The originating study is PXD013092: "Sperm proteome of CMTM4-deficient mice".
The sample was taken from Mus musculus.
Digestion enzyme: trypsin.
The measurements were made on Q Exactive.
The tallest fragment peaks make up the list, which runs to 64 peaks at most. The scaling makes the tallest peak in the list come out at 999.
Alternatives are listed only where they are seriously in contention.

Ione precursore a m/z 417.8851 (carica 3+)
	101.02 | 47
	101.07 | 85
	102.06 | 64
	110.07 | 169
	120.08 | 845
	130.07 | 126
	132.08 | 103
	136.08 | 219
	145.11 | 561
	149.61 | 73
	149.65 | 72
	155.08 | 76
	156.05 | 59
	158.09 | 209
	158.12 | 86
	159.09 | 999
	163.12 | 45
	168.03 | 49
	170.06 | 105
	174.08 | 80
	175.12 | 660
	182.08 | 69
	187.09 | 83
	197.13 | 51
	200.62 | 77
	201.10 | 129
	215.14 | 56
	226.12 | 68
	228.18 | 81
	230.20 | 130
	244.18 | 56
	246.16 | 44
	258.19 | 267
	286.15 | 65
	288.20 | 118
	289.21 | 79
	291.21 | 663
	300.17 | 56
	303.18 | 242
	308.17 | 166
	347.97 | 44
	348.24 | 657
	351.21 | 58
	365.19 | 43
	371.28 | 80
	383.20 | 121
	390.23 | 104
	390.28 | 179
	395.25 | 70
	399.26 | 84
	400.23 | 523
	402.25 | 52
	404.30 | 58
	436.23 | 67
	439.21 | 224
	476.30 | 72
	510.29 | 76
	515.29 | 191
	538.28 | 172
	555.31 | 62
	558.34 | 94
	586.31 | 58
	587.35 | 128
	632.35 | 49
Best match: [iTRAQ4plex]-YMVQWPGAR (prob. 99%)
Modifications: an iTRAQ 4-plex tag on the N-terminus
Monoisotopic mass: 1250.6352 Da
Mass error: -1.4 ppm
Explained intensity: 44%
Bonds covered: 8 of 8
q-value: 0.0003
Protein match: Constitutive coactivator of PPAR-gamma-like protein 1 (FAM120A, Q6A0A9)
Protein's organism: Mus musculus
Neutral mass: 1250.633 Da
Order not shown by the fragments: none
Matched peaks: Imm-Q 101.07, Imm-Y 136.08, tag ion 145.11, y(1)-NH3 158.09, Imm-W 159.09, y(1) 175.12, y(4)²⁺ 200.62, int(PGA) 226.12, y(2) 246.16, y(3)-NH3 286.15, y(3) 303.18, b(1) 308.17, y(4)-NH3 383.20, y(4) 400.23, b(2) 439.21, a(3) 510.29, b(3) 538.28, y(5) 586.31